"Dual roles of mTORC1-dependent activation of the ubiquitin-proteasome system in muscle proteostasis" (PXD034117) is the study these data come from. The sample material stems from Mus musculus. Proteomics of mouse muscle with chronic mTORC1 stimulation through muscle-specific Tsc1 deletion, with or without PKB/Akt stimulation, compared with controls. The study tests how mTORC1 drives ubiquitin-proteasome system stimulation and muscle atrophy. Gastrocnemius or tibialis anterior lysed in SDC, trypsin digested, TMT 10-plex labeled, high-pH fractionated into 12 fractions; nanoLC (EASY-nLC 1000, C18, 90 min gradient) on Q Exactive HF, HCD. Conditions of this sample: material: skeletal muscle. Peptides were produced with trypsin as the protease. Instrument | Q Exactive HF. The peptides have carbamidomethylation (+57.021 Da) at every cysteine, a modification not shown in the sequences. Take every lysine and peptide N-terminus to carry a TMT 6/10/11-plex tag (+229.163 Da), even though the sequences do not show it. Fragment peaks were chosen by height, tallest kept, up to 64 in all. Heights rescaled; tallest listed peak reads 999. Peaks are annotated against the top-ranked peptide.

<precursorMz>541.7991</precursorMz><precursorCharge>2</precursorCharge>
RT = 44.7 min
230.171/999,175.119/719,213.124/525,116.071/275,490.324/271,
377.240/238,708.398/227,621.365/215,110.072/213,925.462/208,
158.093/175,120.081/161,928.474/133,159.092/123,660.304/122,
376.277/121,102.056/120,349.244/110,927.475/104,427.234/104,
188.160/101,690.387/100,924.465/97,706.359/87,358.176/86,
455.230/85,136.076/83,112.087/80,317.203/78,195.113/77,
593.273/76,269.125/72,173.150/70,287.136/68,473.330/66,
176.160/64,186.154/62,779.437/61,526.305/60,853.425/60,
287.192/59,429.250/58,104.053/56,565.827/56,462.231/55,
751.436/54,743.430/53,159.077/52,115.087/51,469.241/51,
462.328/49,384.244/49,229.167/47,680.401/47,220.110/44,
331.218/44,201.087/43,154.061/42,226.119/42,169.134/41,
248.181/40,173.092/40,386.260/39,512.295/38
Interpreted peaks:
- 102.056: immonium E
- 104.053: immonium M
- 112.087: immonium R-NH3
- 120.081: immonium F
- 158.093: y1-NH3
- 175.119: y1
- 230.171: intact tag
- 287.136: y2-NH3
- 349.244: a1
- 358.176: y3-NH3
- 377.240: b1
- 462.231: y4
- 462.328: a2
- 490.324: b2
- 593.273: y5
- 621.365: b3
- 680.401: a4
- 690.387: b4-H2O
- 706.359: y6
- 708.398: b4
- 751.436: a5
- 779.437: b5
Peptide: FLMSAER - near certain
Chemical formula: C45[13C]4H80N11[15N]O13S
Error: +4.0 ppm
Share of listed intensity explained: 52%
Bonds covered: 6 of 6
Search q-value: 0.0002
Protein: von Willebrand factor A domain-containing protein 8 (Vwa8, Q8CC88)
Residues: 204-210
Measured neutral mass: 1081.584 Da